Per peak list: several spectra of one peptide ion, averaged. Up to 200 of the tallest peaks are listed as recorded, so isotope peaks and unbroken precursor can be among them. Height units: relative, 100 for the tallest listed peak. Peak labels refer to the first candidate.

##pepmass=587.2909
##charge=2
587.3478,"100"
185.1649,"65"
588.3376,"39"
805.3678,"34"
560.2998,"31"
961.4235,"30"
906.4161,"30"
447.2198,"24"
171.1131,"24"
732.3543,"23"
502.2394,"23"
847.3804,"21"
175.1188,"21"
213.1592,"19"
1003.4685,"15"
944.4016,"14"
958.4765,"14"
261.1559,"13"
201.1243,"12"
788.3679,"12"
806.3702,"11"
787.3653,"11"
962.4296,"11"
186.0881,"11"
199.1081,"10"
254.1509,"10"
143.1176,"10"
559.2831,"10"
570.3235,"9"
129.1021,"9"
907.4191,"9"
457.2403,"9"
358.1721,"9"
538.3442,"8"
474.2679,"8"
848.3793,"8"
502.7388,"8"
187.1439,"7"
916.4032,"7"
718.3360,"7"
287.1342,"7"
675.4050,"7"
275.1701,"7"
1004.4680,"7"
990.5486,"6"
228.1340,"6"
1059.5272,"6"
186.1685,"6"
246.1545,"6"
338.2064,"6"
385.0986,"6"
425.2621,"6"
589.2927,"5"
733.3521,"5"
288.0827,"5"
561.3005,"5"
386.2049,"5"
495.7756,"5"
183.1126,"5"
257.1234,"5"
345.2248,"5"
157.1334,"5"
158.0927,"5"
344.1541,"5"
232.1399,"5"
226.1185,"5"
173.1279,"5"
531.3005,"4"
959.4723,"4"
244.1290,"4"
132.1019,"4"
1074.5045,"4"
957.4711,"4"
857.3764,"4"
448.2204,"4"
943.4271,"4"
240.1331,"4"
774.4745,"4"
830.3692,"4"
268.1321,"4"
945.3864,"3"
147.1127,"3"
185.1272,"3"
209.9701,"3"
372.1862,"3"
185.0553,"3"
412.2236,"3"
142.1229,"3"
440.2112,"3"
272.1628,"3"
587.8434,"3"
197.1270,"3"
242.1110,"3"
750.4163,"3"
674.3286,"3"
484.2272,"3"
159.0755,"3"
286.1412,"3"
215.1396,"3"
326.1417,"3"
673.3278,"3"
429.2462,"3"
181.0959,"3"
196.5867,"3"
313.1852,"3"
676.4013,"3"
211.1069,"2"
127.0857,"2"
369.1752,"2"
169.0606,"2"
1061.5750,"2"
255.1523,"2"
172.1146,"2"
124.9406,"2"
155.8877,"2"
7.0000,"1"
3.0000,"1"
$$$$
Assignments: 175.12 [y1 +R], 232.14 [y2 +G], 345.22 [y3 +L], 474.27 [y4 +E], 589.29 [y5 +D], 718.34 [y6 +E], 805.37 [y7 +S], 906.42 [y8 +T], 1003.47 [y9 +P], 502.24 [y9++], 1074.50 [y10 +A], 171.11 [b2 +VA], 158.09 [y1-NH3], 457.24 [y4-NH3], 787.37 [y7-H2O], 143.12 [a2], 268.13 [int PTS-H2O], 286.14 [int PTS], 172.11 [b2 iso1], 502.74 [y9++ iso1], 806.37 [y7 iso1], 907.42 [y8 iso1], 1004.47 [y9 iso1]
Interpretation: VAPTSEDELGR - confident
Modifications: none; Matched intensity: 25%; Bond coverage: 10 of 10

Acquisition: The sample under study is from Escherichia coli. For these spectra the fragmentation method was HCD.